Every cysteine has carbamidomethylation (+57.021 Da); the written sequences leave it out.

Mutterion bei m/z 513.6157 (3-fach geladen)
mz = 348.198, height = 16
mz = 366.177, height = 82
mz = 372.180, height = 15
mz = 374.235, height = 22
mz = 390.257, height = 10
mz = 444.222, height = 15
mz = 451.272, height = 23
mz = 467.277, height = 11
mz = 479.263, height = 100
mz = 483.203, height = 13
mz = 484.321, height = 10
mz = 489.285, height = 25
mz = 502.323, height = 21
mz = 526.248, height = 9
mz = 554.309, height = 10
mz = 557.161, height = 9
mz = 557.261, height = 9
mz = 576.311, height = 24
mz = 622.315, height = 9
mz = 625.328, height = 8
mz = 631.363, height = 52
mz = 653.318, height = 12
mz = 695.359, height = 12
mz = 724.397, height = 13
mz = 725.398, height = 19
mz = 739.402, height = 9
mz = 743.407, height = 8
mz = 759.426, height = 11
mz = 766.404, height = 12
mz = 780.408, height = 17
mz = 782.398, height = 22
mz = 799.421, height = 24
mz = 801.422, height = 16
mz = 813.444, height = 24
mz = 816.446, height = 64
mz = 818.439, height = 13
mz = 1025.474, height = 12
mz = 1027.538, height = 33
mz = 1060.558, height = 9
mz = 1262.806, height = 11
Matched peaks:
mz,ion
366.177,b3
479.263,b4
484.321,y4-18
502.323,y4
576.311,b5
631.363,y5
759.426,y6
780.408,b7
799.421,y7-17
816.446,y7
1060.558,y9
Best match: DLHLPFGQEELIK (99%)
Modifications: none
Molecular formula: C71H111N17O21
Monoisotopic mass: 1537.8140 Da
Error: +7.3 ppm
Matched intensity: 50%
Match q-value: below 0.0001
Observed mass: 1537.825 Da
Residues the ladder does not order: D1-H3, E10-K13

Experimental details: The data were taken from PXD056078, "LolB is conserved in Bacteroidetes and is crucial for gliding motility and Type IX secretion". Material from Flavobacterium johnsoniae was analysed. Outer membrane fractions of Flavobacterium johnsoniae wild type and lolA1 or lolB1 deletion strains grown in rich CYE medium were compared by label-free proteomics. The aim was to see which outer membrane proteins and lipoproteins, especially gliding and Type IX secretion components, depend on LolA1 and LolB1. The digest was prepared with trypsin. The instrument was timsTOF Pro.